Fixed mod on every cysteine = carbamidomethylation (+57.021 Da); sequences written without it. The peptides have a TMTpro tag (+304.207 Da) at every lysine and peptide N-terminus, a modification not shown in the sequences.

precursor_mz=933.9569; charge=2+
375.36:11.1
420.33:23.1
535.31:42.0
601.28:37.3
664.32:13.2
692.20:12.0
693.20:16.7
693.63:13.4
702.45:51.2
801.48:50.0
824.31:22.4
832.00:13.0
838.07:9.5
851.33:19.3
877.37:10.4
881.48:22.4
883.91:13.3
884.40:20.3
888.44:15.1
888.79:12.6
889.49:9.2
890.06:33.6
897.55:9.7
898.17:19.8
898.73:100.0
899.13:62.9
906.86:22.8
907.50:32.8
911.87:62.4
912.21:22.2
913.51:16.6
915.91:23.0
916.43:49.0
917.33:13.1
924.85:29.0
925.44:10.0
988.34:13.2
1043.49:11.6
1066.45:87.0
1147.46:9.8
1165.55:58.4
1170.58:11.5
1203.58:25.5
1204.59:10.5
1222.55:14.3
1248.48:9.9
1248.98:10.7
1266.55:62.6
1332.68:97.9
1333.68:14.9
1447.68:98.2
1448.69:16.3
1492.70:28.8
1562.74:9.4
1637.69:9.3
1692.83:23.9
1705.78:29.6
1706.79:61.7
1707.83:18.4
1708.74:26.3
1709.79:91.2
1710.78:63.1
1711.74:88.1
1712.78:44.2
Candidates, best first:
1) DDECIEVTPETVR	99%
Modified residues: only the fixed ones | Chemical formula: C71[13C]7H128N18[15N]2O30S | Matched intensity: 43% | Cleavages seen: 9 of 12 | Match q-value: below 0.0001 | Source protein: Large ribosomal subunit assembly factor BipA (bipA, A0A291QF95) | Residues: 591-603 | Taxon: Streptomyces formicae | Measured neutral mass: 1865.899 Da | Residues the ladder does not order: I5-E6, P9-E10, T11-V12
Peak labels:
375.36 → y3
420.33 → b1
535.31 → b2
601.28 → y5
664.32 → b3
702.45 → y6
801.48 → y7
824.31 → b4
913.51 → y8-NH3
924.85 → p-H2O(2+)
1043.49 → y9
1066.45 → b6
1147.46 → b7-H2O
1165.55 → b7
1203.58 → y10
1204.59 → y10+i
1248.48 → b8-H2O
1266.55 → b8
1332.68 → y11
1333.68 → y11+i
1447.68 → y12
1448.69 → y12+i
1492.70 → b10
1692.83 → b12

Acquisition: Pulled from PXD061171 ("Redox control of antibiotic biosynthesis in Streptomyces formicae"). Sampled organism(s): Streptomyces formicae. Sample conditions: material: whole-cell biomass; medium: SFM agar; time: 5 days growth. Proteins were proteolysed with trypsin. Run on Orbitrap Eclipse, fragmented with CID. Fragments were measured at unit resolution, so match them within 0.5 m/z.